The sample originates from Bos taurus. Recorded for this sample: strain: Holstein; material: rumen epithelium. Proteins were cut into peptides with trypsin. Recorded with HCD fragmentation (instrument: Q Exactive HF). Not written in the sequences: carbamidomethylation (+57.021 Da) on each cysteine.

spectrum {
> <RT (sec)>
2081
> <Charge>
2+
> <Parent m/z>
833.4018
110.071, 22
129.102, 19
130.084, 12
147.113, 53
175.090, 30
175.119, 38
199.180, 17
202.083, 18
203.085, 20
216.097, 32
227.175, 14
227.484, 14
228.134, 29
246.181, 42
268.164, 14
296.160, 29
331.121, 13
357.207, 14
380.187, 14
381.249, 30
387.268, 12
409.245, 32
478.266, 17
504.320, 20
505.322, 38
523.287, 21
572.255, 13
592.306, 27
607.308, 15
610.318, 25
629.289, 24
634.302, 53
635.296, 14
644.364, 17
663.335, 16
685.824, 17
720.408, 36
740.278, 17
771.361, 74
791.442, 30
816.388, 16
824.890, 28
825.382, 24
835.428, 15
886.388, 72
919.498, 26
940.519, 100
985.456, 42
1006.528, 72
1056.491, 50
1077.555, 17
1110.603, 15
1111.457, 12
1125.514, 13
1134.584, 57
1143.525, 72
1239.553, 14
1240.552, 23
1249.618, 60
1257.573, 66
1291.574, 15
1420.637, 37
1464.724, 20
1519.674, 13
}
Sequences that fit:
  [Gln->pyro-Glu]-QALLNSAVDHGSDEVK - 99%
PTMs: cyclisation to pyroglutamate on the N-terminus
Molecular formula: C70H112N20O27
Intensity explained: 54%
Backbone bonds with an ion: 11 of 15
Protein's organism: Bos taurus
Explained peaks:
| m/z | ion |
|---|---|
| 147.113 | y1 +K |
| 246.181 | y2 +V |
| 634.302 | y6 |
| 771.361 | y7 +H |
| 886.388 | y8 +D |
| 985.456 | y9 +V |
| 1056.491 | y10 +A |
| 1143.525 | y11 +S |
| 1257.573 | y12 +N |
| 629.289 | y12++ |
| 685.824 | y13++ +L |
| 296.160 | b3 +[Gln->pyro-Glu]-QAL |
| 409.245 | b4 +L |
| 523.287 | b5 +N |
| 610.318 | b6 +S |
| 1291.574 | b13 |
| 1420.637 | b14 +E |
| 129.102 | y1-H2O |
| 130.084 | y1-NH3 |
| 1125.514 | y11-H2O |
| 1239.553 | y12-H2O |
| 1240.552 | y12-NH3 |
| 592.306 | b6-H2O |
| 268.164 | a3 |
| 381.249 | a4 |
| 824.890 | prec-NH3++ |
| 199.180 | int LL-CO |
| 202.083 | int NS |
| 227.175 | int LL |
| 228.134 | int LN |
| 110.071 | imm H |
Likely interfering peptide: AMSQDGASQFQEVIR [z=2] - y1 175.119, b2 203.085, y3 387.268, y6 791.442, y7 919.498, y8 1006.528, y10 1134.584, y11 1249.618